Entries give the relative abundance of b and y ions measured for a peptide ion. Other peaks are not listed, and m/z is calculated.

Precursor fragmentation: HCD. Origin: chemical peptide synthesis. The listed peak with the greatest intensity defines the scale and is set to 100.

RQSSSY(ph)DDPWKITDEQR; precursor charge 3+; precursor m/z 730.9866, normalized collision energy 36
(175.119, 27) (y1),
(285.167, 6) (b2),
(303.178, 27) (y2),
(432.220, 27) (y3),
(445.241, 6) (y7^2+),
(459.231, 6) (b4),
(538.280, 8) (y8^2+),
(546.263, 6) (b5),
(547.247, 9) (y4),
(586.807, 25) (y9^2+),
(648.295, 54) (y5),
(761.379, 82) (y6),
(880.370, 8) (b14^2+),
(889.474, 66) (y7),
(904.320, 34) (b7),
(1019.347, 100) (b8),
(1075.553, 18) (y8),
(1302.479, 10) (b10)

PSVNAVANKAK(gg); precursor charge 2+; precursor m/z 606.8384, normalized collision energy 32
(185.092, 54) (b2),
(261.156, 30) (y1),
(284.160, 21) (b3),
(332.193, 31) (y2),
(398.203, 28) (b4),
(441.246, 10) (b9^2+),
(460.288, 24) (y3),
(465.262, 3) (y8^2+),
(469.241, 36) (b5),
(514.796, 3) (y9^2+),
(568.309, 10) (b6),
(574.331, 35) (y4),
(639.346, 3) (b7),
(645.368, 100) (y5),
(744.436, 69) (y6),
(753.389, 3) (b8),
(815.473, 43) (y7),
(881.484, 4) (b9),
(929.516, 64) (y8),
(952.521, 8) (b10),
(1028.585, 22) (y9),
(1115.617, 25) (y10)

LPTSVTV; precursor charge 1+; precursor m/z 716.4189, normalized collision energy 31
(211.144, 45) (b2),
(219.134, 32) (y2),
(312.192, 41) (b3),
(399.224, 54) (b4),
(498.292, 53) (b5),
(599.340, 30) (b6),
(603.335, 100) (y6)

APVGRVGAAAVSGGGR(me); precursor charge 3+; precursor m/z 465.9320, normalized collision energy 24
(169.097, 10) (b2),
(224.119, 9) (y5^2+),
(268.166, 2) (b3),
(273.653, 8) (y6^2+),
(303.178, 6) (y3),
(309.172, 1) (y7^2+),
(319.193, 3) (b7^2+),
(354.711, 12) (b8^2+),
(360.199, 36) (y4),
(390.230, 36) (b9^2+),
(425.748, 47) (b10^2+),
(447.231, 100) (y5),
(475.283, 14) (b11^2+),
(518.799, 8) (b12^2+),
(546.299, 24) (y6),
(547.309, 3) (b13^2+),
(564.815, 31) (y13^2+),
(614.349, 67) (y14^2+),
(617.337, 9) (y7),
(637.378, 2) (b7),
(662.876, 14) (y15^2+),
(688.374, 2) (y8),
(708.415, 7) (b8),
(779.452, 18) (b9),
(850.489, 42) (b10),
(949.558, 6) (b11)

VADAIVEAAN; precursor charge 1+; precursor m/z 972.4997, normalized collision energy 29
(133.061, 9) (y1),
(171.113, 5) (b2),
(204.098, 8) (y2),
(275.135, 8) (y3),
(286.140, 33) (b3),
(357.177, 87) (b4),
(404.178, 6) (y4),
(470.261, 100) (b5),
(503.246, 13) (y5),
(569.329, 20) (b6),
(698.372, 21) (b7),
(769.409, 18) (b8)

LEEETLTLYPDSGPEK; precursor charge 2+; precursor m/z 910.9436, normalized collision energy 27
(147.113, 1) (y1),
(243.134, 25) (b2),
(372.177, 14) (b3),
(373.208, 5) (y3),
(430.230, 8) (y4),
(501.219, 9) (b4),
(517.262, 22) (y5),
(602.267, 11) (b5),
(632.289, 5) (y6),
(715.351, 7) (b6),
(729.341, 97) (y7),
(816.399, 7) (b7),
(892.405, 100) (y8),
(929.483, 3) (b8),
(1005.489, 43) (y9),
(1106.536, 83) (y10),
(1219.620, 29) (y11),
(1320.668, 21) (y12),
(1449.711, 9) (y13),
(1578.753, 6) (y14)

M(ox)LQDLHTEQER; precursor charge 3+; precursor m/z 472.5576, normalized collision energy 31
(175.119, 36) (y1),
(261.127, 10) (b2),
(304.162, 6) (y2),
(389.185, 6) (b3),
(400.188, 40) (y6^2+),
(428.205, 3) (b7^2+),
(432.220, 23) (y3),
(456.730, 32) (y7^2+),
(504.212, 6) (b4),
(514.244, 17) (y8^2+),
(561.263, 52) (y4),
(578.273, 23) (y9^2+),
(617.296, 11) (b5),
(634.815, 18) (y10^2+),
(662.310, 100) (y5),
(799.369, 25) (y6),
(855.403, 2) (b7),
(912.453, 9) (y7),
(1027.480, 6) (y8)

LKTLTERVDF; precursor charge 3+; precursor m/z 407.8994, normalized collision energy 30
(166.086, 100) (y1),
(242.186, 41) (b2),
(281.113, 24) (y2),
(343.234, 22) (b3),
(456.318, 5) (b4),
(528.806, 13) (b9^2+),
(536.283, 34) (y4),
(554.803, 31) (y9^2+),
(665.325, 75) (y5),
(766.373, 36) (y6),
(879.457, 14) (y7),
(980.505, 12) (y8)